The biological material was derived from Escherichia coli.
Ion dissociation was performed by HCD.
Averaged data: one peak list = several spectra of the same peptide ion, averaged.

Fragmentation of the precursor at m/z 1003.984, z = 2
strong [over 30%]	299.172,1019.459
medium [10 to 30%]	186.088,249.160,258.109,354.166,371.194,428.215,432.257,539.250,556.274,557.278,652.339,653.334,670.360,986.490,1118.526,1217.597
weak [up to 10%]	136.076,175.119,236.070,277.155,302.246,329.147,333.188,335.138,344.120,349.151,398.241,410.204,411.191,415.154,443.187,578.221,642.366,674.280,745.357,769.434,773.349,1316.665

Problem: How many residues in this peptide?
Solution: The peptide is 19 residues long.

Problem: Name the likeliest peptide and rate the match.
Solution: IYANNDVVVPTGGC[Carbamidomethyl]DVSAR - 99%

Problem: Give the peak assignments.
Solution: 1019.459 is y10, 1118.526 is y11, 1217.597 is y12, 432.257 is y4, 428.215 is internal-NDVV, 249.160 is a2, 277.155 is b2, 415.154 is internal-ANND, 175.119 is y1, 674.280 is b6-NH3, 136.076 is Y immonium, 344.120 is internal-NND, 1316.665 is y13, 443.187 is internal-NNDV, 349.151 is internal-YAN, 329.147 is internal-NDV, 333.188 is y3

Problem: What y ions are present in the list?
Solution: y1, y3, y4, y10, y11, y12 and y13.

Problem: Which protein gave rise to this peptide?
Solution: Type 1 fimbrin D-mannose specific adhesin (fimH, P08191), residues 169 to 187.